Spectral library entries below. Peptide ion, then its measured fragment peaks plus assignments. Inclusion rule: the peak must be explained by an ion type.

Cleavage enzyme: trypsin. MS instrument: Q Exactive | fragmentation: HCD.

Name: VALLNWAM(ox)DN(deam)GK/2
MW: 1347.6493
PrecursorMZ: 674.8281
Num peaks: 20
129.10 19 y1-H2O+
143.12 45 a2+
147.11 13 y1+
171.11 100 b2+
204.13 30 y2+
284.20 91 b3+
319.16 22 y3+
341.22 10 internal-LLN
434.18 12 y4+
494.30 11 b5-NH3+
588.26 14 y6-CH4SO+
652.26 57 y6+
666.32 11 p-NH3++
774.34 16 y7-CH4SO+
838.33 45 y7+
888.38 28 y8-CH4SO+
952.38 81 y8+
1001.46 14 y9-CH4SO+
1065.46 41 y9+
1178.55 17 y10+
Probability: 0.99

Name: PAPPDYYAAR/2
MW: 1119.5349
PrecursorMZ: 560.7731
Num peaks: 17
136.08 3 imm Y
141.10 11 a2+
158.09 2 y1-NH3+
169.10 11 b2+
175.12 9 y1+
185.09 1 internal-PD-CO
195.11 1 internal-PP
213.09 2 internal-PD
310.14 2 internal-PPD
428.20 17 y7++
476.73 100 y8++
480.25 1 y4+
643.32 5 y5+
758.34 3 y6+
855.39 20 y7+
952.45 9 y8+
1023.49 2 y9+
Probability: 0.99